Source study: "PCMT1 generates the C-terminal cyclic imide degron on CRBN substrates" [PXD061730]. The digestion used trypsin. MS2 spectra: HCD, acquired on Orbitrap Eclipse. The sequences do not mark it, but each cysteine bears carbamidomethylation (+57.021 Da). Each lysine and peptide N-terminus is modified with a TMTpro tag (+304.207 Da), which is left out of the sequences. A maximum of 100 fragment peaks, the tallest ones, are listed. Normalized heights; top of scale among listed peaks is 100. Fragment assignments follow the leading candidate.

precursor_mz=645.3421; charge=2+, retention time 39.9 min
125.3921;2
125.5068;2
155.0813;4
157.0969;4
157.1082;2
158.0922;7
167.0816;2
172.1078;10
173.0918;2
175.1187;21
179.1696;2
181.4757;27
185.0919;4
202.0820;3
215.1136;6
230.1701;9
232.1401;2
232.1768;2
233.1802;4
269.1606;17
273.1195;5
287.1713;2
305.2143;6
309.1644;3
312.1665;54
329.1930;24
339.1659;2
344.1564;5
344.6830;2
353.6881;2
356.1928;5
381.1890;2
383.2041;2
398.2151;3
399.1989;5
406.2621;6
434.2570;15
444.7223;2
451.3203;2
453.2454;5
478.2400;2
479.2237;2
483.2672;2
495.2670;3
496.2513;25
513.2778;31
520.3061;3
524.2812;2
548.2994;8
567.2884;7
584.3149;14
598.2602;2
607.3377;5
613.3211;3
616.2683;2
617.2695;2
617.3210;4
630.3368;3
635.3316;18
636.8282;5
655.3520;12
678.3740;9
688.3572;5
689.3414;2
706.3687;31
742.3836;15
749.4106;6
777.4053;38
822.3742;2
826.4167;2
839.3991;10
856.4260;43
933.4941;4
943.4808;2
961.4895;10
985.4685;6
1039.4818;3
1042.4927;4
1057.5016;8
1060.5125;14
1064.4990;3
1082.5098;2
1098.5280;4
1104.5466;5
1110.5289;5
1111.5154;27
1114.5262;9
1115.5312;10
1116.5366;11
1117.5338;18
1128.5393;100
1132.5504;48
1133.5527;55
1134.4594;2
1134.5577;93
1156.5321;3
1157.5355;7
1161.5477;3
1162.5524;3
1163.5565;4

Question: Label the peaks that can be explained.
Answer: y1 +R at 175.1187; y2 +G at 232.1401; y3 +P at 329.1930; y5 +PS at 513.2778; y6 +A at 584.3149; y7 +A at 655.3520; y8 +S at 742.3836; y9 +N at 856.4260; b1 +E at 434.2570; b2 +N at 548.2994; b3 +S at 635.3316; b4 +A at 706.3687; b5 +A at 777.4053; b7 +PS at 961.4895; y1-H2O at 157.1082; y1-NH3 at 158.0922; y2-NH3 at 215.1136; y3-NH3 at 312.1665; y4-H2O at 398.2151; y4-NH3 at 399.1989; y5-H2O at 495.2670; y5-NH3 at 496.2513; y6-NH3 at 567.2884; y9-NH3 at 839.3991; b3-H2O at 617.3210; b4-H2O at 688.3572; b4-NH3 at 689.3414; b7-H2O at 943.4808; b9-NH3 at 1098.5280; a1 at 406.2621; a2 at 520.3061; a3 at 607.3377; a4 at 678.3740; a5 at 749.4106; a7 at 933.4941; parent-NH3++ at 636.8282; internal PG at 155.0813; internal PS-CO at 157.0969; internal PS-H2O at 167.0816; internal PS at 185.0919; internal NS at 202.0820; internal NSA at 273.1195; internal PSPG at 339.1659; internal NSAA at 344.1564; cleaved tag at 305.2143

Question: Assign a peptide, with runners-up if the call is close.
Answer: ENSAAPSPGR
ID confidence: 99%